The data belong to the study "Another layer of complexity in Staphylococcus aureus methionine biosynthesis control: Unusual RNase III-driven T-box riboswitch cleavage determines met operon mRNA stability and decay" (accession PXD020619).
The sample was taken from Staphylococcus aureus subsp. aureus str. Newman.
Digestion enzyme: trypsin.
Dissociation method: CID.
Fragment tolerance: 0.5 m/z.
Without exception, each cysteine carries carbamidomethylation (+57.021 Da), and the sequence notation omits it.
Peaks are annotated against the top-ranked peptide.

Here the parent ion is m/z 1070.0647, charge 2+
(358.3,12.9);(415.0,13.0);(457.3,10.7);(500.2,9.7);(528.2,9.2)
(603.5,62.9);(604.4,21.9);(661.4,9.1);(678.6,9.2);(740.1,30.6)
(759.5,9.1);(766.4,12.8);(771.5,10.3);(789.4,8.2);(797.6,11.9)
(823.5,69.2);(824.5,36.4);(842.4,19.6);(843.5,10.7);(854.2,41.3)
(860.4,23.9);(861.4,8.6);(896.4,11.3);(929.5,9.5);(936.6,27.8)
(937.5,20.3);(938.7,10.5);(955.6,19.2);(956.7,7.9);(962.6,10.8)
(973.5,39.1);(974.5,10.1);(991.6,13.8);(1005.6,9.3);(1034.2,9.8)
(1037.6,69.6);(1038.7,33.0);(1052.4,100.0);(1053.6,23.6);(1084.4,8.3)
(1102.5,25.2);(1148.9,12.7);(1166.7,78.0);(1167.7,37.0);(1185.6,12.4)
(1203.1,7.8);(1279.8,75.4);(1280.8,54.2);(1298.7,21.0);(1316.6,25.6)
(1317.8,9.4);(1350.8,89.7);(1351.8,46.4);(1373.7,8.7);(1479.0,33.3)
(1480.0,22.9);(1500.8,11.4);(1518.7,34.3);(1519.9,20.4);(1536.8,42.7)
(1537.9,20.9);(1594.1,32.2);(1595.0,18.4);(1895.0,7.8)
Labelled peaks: 603.5: y5; 766.4: y6; 823.5: y7; 936.6: y8; 1037.6: y9; 1166.7: y10; 1279.8: y11; 1350.8: y12; 1479.0: y13; 740.1: y13 2+; 1594.1: y14; 797.6: y14 2+; 854.2: y15 2+; 1005.6: y18 2+; 661.4: b6; 789.4: b7; 860.4: b8; 973.5: b9; 1102.5: b10; 1316.6: b12; 1373.7: b13; 1536.8: b14; 528.2: b5-H2O; 771.5: b7-H2O; 842.4: b8-H2O; 955.6: b9-H2O; 1185.6: b11-H2O; 1298.7: b12-H2O; 1518.7: b14-H2O; 604.4: y5 isotope; 824.5: y7 isotope; 861.4: b8 isotope; 937.5: y8 isotope; 956.7: b9-H2O isotope; 974.5: b9 isotope; 1038.7: y9 isotope; 1167.7: y10 isotope; 1280.8: y11 isotope; 1317.8: b12 isotope; 1351.8: y12 isotope; 1480.0: y13 isotope; 1519.9: b14-H2O isotope; 1537.9: b14 isotope; 1595.0: y14 isotope
ID: ESTDIDKAIETLGYPFIVK
Posterior probability: 99%
Molecular formula: C98H155N21O32
Calculated monoisotopic mass: 2138.1147 Da
Precursor error: +0.1 ppm
Backbone bonds with an ion: 12 of 18
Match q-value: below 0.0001
Measured neutral mass: 2138.115 Da